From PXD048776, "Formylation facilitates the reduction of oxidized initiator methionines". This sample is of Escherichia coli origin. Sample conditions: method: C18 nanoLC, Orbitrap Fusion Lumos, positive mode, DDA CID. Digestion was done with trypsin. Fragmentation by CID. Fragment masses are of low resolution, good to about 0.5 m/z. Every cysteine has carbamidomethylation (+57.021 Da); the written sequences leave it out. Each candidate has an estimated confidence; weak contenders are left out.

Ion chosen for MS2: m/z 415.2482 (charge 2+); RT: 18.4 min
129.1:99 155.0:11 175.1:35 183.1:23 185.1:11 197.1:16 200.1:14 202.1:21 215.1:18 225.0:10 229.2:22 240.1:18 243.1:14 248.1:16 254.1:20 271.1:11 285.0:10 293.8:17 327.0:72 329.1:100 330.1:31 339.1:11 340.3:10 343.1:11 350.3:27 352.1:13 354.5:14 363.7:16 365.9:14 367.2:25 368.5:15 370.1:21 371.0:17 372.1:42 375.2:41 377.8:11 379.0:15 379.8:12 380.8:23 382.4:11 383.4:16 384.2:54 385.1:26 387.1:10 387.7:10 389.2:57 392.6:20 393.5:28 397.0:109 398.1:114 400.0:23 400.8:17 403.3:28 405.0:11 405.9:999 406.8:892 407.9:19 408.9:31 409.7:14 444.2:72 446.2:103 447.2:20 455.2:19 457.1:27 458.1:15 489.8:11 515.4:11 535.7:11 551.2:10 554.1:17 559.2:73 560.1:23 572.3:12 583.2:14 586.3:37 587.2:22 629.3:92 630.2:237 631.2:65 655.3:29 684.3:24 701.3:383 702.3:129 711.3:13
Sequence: KAALAAER 0.99
Chemical formula: C35H64N12O11
Calculated monoisotopic mass: 828.4818 Da
Error: +0.1 ppm
Backbone bonds with an ion: 6 of 7
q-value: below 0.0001
Protein: PhoH-like protein (ybeZ, P0A9K5)
Residues: 331-338
Neutral mass: 828.482 Da
Order not shown by the fragments: A6-E7
Identified fragments:
175.1 → y1
375.2 → y3
446.2 → y4
559.2 → y5
630.2 → y6
701.3 → y7
384.2 → b4
655.3 → b7
684.3 → y7-17
183.1 → b2-17
367.2 → b4-17
405.9 → prec-18(2+)
447.2 → y4 iso1
560.1 → y5 iso1
631.2 → y6 iso1
702.3 → y7 iso1